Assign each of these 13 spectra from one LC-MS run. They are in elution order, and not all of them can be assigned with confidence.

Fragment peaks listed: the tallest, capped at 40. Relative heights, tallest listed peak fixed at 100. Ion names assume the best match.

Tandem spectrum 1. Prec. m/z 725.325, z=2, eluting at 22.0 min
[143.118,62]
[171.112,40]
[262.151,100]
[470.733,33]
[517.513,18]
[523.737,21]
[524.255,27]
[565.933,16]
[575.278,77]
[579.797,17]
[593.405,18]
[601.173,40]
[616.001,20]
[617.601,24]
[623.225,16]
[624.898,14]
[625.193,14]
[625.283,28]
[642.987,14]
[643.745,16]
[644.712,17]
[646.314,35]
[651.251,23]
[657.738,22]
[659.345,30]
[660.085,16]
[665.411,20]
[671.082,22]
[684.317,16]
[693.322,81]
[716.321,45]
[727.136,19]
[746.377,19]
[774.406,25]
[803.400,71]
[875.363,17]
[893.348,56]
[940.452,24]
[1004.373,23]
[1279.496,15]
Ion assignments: y2 at 262.151 | y5 at 575.278 | prec-H2O²⁺ at 716.321 | y6 at 646.314 | y12²⁺ at 625.283 | y10²⁺ at 524.255 | y7 at 774.406 | b9 at 875.363
Proposed sequence: EASDGTDKAPTDSR (85%)
Chemical formula: C56H92N18O27; Calculated mass: 1448.6379 Da; Share of listed intensity explained: 29%

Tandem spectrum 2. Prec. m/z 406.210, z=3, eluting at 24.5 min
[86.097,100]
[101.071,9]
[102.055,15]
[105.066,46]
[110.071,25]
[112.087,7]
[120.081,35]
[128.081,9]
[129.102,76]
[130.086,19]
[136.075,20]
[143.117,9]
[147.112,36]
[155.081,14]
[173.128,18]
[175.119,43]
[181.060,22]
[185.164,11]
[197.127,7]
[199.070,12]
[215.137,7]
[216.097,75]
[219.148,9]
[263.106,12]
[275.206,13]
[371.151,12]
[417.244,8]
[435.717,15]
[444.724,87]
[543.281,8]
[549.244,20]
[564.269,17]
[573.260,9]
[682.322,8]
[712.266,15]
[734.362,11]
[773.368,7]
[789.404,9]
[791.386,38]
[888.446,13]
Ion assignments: imm. L/I at 86.097 | y8²⁺ at 444.724 | y1-H2O at 129.102 | b2 at 216.097 | y7 at 791.386 | y1 at 147.112 | y1-NH3 at 130.086 | imm. E at 102.055 | y8-H2O²⁺ at 435.717 | int(PG) at 155.081 | y2 at 275.206 | y8 at 888.446 | b2-NH3 at 199.070 | y6 at 734.362 | imm. Q at 101.071
Proposed sequence: SQLPGSENEKK (99%)
Chemical formula: C50H85N15O20; Calculated mass: 1215.6095 Da; Share of listed intensity explained: 58%; Source protein: THO complex subunit 1 (Thoc1, Q8R3N6)

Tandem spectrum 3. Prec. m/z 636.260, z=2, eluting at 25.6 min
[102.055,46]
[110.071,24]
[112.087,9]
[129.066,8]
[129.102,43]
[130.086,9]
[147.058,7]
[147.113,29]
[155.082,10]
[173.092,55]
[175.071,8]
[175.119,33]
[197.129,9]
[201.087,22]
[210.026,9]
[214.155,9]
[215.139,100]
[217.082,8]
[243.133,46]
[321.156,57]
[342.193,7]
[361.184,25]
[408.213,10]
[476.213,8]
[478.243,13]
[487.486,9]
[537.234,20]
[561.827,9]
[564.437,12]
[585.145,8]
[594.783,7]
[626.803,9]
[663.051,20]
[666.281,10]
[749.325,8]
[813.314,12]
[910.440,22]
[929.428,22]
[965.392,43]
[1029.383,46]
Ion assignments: a2 at 215.139 | y2 at 321.156 | imm. E at 102.055 | y8 at 1029.383 | b2 at 243.133 | y8-CH4SO at 965.392 | y1-H2O at 129.102 | y1 at 147.113 | y4 at 537.234 | y6 at 813.314 | y5 at 666.281 | y1-NH3 at 130.086
Proposed sequence: LESEM[Oxidation]ETDC[Propionamide]K (90%)
Chemical formula: C49H82N12O23S2; Calculated mass: 1270.5057 Da; Share of listed intensity explained: 54%; Source protein: La-related protein 7 (Larp7, Q05CL8)

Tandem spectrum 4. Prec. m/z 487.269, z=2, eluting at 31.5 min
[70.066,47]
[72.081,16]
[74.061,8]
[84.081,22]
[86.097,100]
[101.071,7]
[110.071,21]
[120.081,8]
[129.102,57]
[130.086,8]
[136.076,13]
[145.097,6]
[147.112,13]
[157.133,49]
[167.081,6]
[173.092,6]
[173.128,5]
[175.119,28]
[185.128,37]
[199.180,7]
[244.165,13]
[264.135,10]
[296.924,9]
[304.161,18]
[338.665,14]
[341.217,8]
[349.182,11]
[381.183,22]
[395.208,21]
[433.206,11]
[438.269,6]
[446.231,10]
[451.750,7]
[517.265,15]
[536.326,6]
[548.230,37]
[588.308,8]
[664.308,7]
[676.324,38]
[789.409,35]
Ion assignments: imm. L/I at 86.097 | a2 at 157.133 | y5 at 676.324 | y4 at 548.230 | b2 at 185.128 | y6 at 789.409 | y1 at 175.119 | imm. K-NH3 at 84.081 | y6²⁺ at 395.208 | y2 at 304.161 | y5²⁺ at 338.665 | y3 at 433.206 | y7²⁺ at 451.750
Proposed sequence: ALLKDEER (99%)
Chemical formula: C41H72N12O15; Calculated mass: 972.5240 Da; Share of listed intensity explained: 54%

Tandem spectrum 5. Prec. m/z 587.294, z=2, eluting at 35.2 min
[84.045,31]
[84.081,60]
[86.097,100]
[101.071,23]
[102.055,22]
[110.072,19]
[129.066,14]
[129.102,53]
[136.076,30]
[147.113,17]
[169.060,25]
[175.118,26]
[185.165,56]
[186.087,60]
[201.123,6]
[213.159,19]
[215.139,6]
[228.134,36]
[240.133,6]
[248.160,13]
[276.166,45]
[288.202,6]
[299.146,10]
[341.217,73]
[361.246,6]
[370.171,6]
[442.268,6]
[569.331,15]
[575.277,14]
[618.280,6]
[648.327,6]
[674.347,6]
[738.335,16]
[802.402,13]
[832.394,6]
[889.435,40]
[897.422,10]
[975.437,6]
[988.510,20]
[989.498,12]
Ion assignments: imm. L/I at 86.097 | b2 at 186.087 | y7 at 889.435 | imm. E-H2O at 84.045 | y1 at 175.118 | b2-NH3 at 169.060 | imm. Q at 101.071 | imm. E at 102.055 | y8 at 988.510 | y6 at 802.402 | y5 at 674.347 | y2 at 288.202
Proposed sequence: GQVSQEQELR (85%)
Chemical formula: C47H80N16O19; Calculated mass: 1172.5786 Da; Share of listed intensity explained: 39%

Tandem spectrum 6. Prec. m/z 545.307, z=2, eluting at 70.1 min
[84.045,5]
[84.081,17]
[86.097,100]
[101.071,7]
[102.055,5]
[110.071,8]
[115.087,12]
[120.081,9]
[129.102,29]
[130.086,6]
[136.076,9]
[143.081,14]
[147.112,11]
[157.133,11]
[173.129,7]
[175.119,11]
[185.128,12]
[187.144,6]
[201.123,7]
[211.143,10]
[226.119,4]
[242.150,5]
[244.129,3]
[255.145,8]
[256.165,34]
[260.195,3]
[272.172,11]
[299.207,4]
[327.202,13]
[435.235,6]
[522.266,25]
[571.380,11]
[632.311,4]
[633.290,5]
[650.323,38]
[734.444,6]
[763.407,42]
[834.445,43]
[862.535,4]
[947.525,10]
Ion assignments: imm. L/I at 86.097 | y7 at 834.445 | y6 at 763.407 | y5 at 650.323 | b3 at 256.165 | y4 at 522.266 | b2 at 143.081 | b4 at 327.202 | int(AL) at 185.128 | a2 at 115.087 | y2 at 272.172 | int(AL-CO) at 157.133 | y1 at 175.119 | y8 at 947.525 | imm. Y at 136.076 | y2-NH3 at 255.145 | imm. Q at 101.071 | y3 at 435.235 | imm. Q-NH3 at 84.045 | int(LQ) at 242.150 | a4 at 299.207 | y5-H2O at 632.311
Proposed sequence: AALALQSYPR (99%)
Chemical formula: C49H80N14O14; Calculated mass: 1088.5978 Da; Share of listed intensity explained: 74%; Source protein: F-box only protein 46 (Fbxo46, Q8BG80)

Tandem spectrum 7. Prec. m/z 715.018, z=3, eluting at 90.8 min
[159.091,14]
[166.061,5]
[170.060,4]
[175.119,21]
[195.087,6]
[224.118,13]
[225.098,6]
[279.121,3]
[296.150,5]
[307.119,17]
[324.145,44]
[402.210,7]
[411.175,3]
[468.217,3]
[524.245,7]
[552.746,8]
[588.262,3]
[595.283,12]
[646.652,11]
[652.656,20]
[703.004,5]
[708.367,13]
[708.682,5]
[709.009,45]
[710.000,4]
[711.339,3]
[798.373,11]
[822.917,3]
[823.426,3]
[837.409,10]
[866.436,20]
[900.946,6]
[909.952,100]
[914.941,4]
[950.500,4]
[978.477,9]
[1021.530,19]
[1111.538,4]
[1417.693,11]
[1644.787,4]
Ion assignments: y17²⁺ at 909.952 | prec-NH3³⁺ at 709.009 | b2 at 324.145 | y1 at 175.119 | y18³⁺ at 652.656 | y16²⁺ at 866.436 | y9 at 1021.530 | imm. W at 159.091 | y6 at 708.367 | y5 at 595.283 | y13 at 1417.693 | y7 at 837.409 | y18²⁺ at 978.477 | b10-NH3²⁺ at 552.746 | int(SSAR) at 402.210 | y4 at 524.245 | y17-H2O²⁺ at 900.946 | int(HS) at 225.098 | a2 at 296.150 | prec-H2O³⁺ at 708.682 | y8 at 950.500 | y15²⁺ M+1 at 823.426 | b3 at 411.175 | b11-NH3²⁺ at 588.262 | y15²⁺ at 822.917
Proposed sequence: WHSSARPPSDALELAYADR via the M+1 peak (99%)
Chemical formula: C94H140N28O30; Calculated mass: 2141.0290 Da; Share of listed intensity explained: 80%; Source protein: Ankyrin repeat and SAM domain-containing protein 3 (Anks3, Q9CZK6)

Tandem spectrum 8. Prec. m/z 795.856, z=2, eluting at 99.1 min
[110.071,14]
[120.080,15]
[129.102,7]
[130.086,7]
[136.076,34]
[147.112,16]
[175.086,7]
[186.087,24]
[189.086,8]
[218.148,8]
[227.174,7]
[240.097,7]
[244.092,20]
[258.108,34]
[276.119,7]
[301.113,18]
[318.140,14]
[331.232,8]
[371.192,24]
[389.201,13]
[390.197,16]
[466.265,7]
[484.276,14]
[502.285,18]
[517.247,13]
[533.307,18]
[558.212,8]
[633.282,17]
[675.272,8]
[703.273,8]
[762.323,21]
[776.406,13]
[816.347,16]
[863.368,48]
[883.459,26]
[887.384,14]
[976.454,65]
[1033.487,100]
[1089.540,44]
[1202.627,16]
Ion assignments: y8 at 1033.487 | b2 at 186.087 | b3 at 301.113 | y4 at 533.307 | int(PC[Carbamidomethyl]GWW[Oxidation]L) at 816.347 | y1 at 147.112 | y8²⁺ at 517.247 | y6 at 776.406 | y2 at 218.148 | b5 at 558.212 | y3 at 331.232 | y1-H2O at 129.102 | y1-NH3 at 130.086
Proposed sequence: ANDQEPC[Carbamidomethyl]GWW[Oxidation]LAK (75%)

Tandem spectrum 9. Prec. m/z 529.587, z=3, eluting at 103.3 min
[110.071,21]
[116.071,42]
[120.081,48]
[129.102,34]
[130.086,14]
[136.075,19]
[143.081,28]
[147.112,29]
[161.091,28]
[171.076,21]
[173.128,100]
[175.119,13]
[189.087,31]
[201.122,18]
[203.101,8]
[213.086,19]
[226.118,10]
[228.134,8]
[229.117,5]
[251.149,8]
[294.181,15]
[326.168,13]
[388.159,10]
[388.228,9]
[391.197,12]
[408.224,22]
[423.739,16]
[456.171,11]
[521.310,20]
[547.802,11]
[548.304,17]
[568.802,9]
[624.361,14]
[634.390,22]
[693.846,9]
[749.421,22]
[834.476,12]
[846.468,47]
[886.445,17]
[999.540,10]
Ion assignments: imm. F at 120.081 | y7 at 846.468 | y1-H2O at 129.102 | b2 at 189.087 | y1 at 147.112 | a2 at 161.091 | y3 at 408.224 | y5 at 634.390 | y6 at 749.421 | b2-H2O at 171.076 | y4 at 521.310 | int(PD) at 213.086 | int(DL-CO) at 201.122 | y7²⁺ at 423.739 | y2 at 294.181 | y1-NH3 at 130.086 | int(PDL) at 326.168 | y3-NH3 at 391.197 | int(LN) at 228.134 | int(DL) at 229.117
Proposed sequence: STESSM[Oxidation]TPDLLNFK via the M+1 peak (99%)
Chemical formula: C67H108N16O26S; Calculated mass: 1584.7341 Da; Share of listed intensity explained: 54%

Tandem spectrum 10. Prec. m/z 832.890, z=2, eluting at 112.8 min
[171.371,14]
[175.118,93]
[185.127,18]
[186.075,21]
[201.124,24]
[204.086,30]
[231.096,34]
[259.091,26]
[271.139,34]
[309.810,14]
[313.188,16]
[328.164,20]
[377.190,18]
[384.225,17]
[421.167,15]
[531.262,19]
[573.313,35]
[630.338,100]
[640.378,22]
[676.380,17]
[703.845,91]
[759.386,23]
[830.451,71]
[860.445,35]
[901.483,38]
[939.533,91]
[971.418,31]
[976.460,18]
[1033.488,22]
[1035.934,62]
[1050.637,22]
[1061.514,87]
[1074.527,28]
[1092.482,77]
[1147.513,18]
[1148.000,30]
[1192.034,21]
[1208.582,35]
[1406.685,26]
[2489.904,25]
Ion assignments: y5 at 630.338 | y1 at 175.118 | y12²⁺ at 703.845 | y9 at 1061.514 | y7 at 830.451 | y8 at 901.483 | y4 at 573.313 | y10 at 1208.582 | a2 at 231.096 | b2 at 259.091 | y12 at 1406.685 | int(SL) at 201.124 | y9²⁺ at 531.262 | y2 at 377.190
Proposed sequence: EEPTFC[Carbamidomethyl]ASLGPVW[Oxidation]R (75%)

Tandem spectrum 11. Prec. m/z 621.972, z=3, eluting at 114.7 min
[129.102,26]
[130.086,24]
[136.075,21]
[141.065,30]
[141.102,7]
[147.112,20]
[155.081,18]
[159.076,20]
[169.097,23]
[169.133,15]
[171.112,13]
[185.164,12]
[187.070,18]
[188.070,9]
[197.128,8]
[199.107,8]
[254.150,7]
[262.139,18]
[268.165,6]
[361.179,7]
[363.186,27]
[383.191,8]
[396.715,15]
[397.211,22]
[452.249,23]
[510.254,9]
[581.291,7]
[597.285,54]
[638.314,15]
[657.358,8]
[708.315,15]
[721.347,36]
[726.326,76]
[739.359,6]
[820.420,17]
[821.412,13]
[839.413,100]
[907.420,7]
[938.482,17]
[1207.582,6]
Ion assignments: y7 at 839.413 | y6 at 726.326 | y5 at 597.285 | y3 at 363.186 | y1-H2O at 129.102 | y1-NH3 at 130.086 | int(PTGPV) at 452.249 | y1 at 147.112 | a2 at 159.076 | b2 at 187.070 | int(GP) at 155.081 | y2 at 262.139 | y8 at 938.482 | y6-H2O at 708.315 | int(PV-CO) at 169.133 | b7 at 638.314 | y7-H2O at 821.412 | int(PT-CO) at 171.112 | y4 at 510.254 | int(GPVE) at 383.191 | int(PV) at 197.128 | int(PT) at 199.107 | int(PTGPVE) at 581.291 | b10-H2O at 907.420 | int(GPV) at 254.150 | y11-H2O at 1207.582
Proposed sequence: ADPTGPVEGTVIESFTDK via the M+1 peak (99%)
Chemical formula: C81H127N19O31; Calculated mass: 1861.8945 Da; Share of listed intensity explained: 72%; Source protein: Translation initiation factor IF-2, mitochondrial (Mtif2, Q91YJ5)

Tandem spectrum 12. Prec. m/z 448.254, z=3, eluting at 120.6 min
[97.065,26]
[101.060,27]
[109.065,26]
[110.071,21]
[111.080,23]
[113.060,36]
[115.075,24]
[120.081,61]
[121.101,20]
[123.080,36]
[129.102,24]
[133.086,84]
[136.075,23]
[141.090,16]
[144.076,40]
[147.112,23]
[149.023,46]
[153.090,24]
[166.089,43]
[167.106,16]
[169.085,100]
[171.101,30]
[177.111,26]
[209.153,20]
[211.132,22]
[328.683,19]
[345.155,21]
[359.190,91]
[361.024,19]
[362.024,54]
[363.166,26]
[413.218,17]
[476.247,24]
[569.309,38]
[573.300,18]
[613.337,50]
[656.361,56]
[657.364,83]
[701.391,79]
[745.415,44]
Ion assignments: y3 at 359.190 | y6 M+1 at 657.364 | imm. F at 120.081 | y6 at 656.361 | b4 at 363.166 | b5 at 476.247 | y1-H2O at 129.102 | y1 at 147.112 | b4-H2O at 345.155 | y6²⁺ at 328.683 | b6 at 573.300
Proposed sequence: FGSAIPIPSLPDK via the M+1 peak (99%)
Chemical formula: C63H100N14O18; Calculated mass: 1340.7340 Da; Share of listed intensity explained: 30%; Source protein: Sorting nexin-9 (Snx9, Q91VH2)

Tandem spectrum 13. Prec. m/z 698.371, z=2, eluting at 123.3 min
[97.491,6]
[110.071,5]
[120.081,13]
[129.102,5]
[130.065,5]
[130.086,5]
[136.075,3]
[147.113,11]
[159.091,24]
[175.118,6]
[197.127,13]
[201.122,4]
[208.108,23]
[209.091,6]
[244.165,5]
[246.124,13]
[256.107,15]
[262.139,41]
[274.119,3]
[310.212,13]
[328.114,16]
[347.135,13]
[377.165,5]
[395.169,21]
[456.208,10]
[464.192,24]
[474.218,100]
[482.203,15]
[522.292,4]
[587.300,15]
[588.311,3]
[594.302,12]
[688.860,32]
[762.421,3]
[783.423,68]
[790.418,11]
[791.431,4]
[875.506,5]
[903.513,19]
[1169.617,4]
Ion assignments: y4 at 474.218 | y7 at 783.423 | y2 at 262.139 | prec-H2O²⁺ at 688.860 | imm. W at 159.091 | b2-H2O at 208.108 | b3-NH3 at 395.169 | b8-H2O at 903.513 | int(PDD) at 328.114 | y5 at 587.300 | int(WS-H2O) at 256.107 | b4-NH3 at 482.203 | int(IPV) at 310.212 | int(PV) at 197.127 | int(WS-CO) at 246.124 | b5-H2O at 594.302 | b7-H2O at 790.418 | y1 at 147.113 | y4-H2O at 456.208 | b2-NH3 at 209.091 | y1-H2O at 129.102 | y3 at 377.165 | y1-NH3 at 130.086 | y10 at 1169.617 | int(PVLPD) at 522.292 | int(SI) at 201.122 | int(WS) at 274.119
Proposed sequence: QPWSIPVLPDDK via the M+1 peak (99%)
Chemical formula: C65H99N15O19; Calculated mass: 1393.7242 Da; Share of listed intensity explained: 84%; Source protein: Ankyrin repeat and SAM domain-containing protein 6 (Anks6, Q6GQX6)

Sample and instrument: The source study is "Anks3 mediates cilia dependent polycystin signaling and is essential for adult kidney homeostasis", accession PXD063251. Source organism: Mus musculus. The digestion used trypsin. Instrument used: Q Exactive Plus.